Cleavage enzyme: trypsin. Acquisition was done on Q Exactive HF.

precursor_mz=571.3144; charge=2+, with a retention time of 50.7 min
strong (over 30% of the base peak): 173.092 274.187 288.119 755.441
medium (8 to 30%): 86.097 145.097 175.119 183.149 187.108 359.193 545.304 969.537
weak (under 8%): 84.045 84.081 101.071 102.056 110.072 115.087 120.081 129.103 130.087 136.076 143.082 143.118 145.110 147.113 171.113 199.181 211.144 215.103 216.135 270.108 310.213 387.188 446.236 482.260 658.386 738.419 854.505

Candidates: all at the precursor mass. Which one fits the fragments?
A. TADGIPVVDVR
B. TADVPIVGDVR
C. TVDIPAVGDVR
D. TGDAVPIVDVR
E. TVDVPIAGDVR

B
Matches among the b and y ions: 6 for A, 11 for B, 4 for C, 2 for D and 3 for E.

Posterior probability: 0.99
Explained peaks: 755.441: y7, 288.119: b3, 274.187: y2, 173.092: b2, 145.097: a2, 187.108: internal DV-CO, 86.097: immonium L/I, 359.193: a4, 969.537: y9, 175.119: y1, 545.304: y5, 183.149: internal PI-CO, 211.144: internal PI, 387.188: b4, 854.505: y8, 658.386: y6, 446.236: y4, 738.419: y7-NH3, 482.260: internal PIVGD, 270.108: b3-H2O, 310.213: internal VPI, 215.103: internal DV